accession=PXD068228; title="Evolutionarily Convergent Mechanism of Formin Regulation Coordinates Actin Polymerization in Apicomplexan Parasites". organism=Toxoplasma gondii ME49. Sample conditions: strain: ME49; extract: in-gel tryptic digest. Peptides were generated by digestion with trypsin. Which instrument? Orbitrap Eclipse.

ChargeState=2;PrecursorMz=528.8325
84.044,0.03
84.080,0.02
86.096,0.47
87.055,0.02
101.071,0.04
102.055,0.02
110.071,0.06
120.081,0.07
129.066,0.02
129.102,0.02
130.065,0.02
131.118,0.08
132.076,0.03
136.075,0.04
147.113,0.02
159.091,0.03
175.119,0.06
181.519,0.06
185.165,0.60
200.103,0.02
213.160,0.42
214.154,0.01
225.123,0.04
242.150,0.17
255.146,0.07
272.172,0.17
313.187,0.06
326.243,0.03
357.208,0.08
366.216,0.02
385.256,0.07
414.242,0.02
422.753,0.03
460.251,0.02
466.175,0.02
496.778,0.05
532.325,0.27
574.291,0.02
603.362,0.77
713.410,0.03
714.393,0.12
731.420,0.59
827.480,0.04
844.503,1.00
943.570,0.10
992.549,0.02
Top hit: LVLQAFLPR
Match confidence: confident, 99%
Molecular formula: C51H85N13O11 | Theoretical neutral mass: 1055.6492 Da | Mass error: +1.2 ppm | Share of listed intensity explained: 88% | Bond coverage: 8 of 8 | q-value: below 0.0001 | Taxon: Toxoplasma gondii | Neutral mass: 1055.650 Da
What each peak is: 175.119: y1+, 272.172: y2+, 385.256: y3+, 532.325: y4+, 603.362: y5+, 731.420: y6+, 366.216: y6++, 844.503: y7+, 422.753: y7++, 943.570: y8+, 213.160: b2+, 326.243: b3+, 255.146: y2-NH3+, 714.393: y6-NH3+, 827.480: y7-NH3+, 414.242: y7-NH3++, 185.165: a2+, 200.103: internal QA, 214.154: internal LQ-CO, 242.150: internal LQ, 313.187: internal LQA, 84.044: imm. Q-NH3, 86.096: imm. L/I, 101.071: imm. Q, 120.081: imm. F